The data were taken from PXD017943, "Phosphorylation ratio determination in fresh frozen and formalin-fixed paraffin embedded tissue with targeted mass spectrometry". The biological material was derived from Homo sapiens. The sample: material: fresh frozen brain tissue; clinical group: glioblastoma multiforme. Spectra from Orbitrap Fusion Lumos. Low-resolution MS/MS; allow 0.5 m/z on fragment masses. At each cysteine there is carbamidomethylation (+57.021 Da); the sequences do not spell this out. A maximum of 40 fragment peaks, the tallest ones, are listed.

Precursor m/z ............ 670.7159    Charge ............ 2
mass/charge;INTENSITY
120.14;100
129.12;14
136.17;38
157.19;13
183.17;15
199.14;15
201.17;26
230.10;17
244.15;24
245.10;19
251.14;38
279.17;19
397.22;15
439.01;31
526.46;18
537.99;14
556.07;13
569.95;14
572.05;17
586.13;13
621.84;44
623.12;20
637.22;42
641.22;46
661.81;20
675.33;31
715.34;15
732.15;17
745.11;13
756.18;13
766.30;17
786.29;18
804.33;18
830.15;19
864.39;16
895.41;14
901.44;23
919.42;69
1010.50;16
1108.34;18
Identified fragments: 120.14 is y1 +T; 279.17 is b2 +DY; 439.01 is b3 +C; 864.39 is b6 +S[+79.9663]EE; 1108.34 is b8 +ED; 804.33 is y7-H3PO4; 637.22 is b5-H3PO4; 766.30 is b6-H3PO4; 895.41 is b7-H3PO4; 1010.50 is b8-H3PO4; 251.14 is a2; 621.84 is parent-H3PO4(2+); 661.81 is parent-H2O(2+); 136.17 is imm(Y)
Candidate peptides:
* DYCS[+79.9663]EEEDIT - 99%
Theoretical neutral mass: 1339.4163 Da
Organism: Homo sapiens
Residues the ladder does not order: D1-Y2, S4-E6, E7-D8